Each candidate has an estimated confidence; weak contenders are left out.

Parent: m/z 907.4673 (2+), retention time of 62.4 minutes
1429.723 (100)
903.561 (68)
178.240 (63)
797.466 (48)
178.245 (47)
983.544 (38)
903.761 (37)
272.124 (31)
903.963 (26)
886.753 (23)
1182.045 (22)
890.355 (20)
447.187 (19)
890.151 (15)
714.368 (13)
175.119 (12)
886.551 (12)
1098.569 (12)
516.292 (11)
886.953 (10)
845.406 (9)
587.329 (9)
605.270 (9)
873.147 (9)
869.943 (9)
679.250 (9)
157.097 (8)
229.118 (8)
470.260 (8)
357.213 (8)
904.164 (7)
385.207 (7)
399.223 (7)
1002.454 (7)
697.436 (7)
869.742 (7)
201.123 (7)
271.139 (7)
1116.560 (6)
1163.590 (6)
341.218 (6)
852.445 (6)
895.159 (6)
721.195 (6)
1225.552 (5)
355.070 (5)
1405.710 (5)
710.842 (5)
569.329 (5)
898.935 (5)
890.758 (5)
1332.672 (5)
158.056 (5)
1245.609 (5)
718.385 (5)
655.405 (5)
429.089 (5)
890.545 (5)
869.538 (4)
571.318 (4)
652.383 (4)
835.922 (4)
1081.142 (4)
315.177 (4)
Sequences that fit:
1) [+43.0058]-IDIPSFDWPIAPFPR | 85%
2) something else | 15%
Formula: C88H124N20O22; Error: +0.1 ppm; Bond coverage: 10 of 14; Protein's organism: Homo sapiens
Fragment assignments: b1 157.097, y1 175.119, b2 272.124, a3 357.213, b3 385.207, internal-PSFD 447.187, y4 516.292, y5 587.329, y7 797.466, y8 983.544, y9 1098.569, y11 1332.672, y12 1429.723

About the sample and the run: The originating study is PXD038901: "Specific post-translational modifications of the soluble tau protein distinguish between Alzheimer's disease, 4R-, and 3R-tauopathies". organism=Homo sapiens. Experimental condition: material: post mortem brain cortex. Enzyme used for proteolysis: trypsin. The fragmentation method was HCD, and the measurements were made on Orbitrap Fusion Lumos.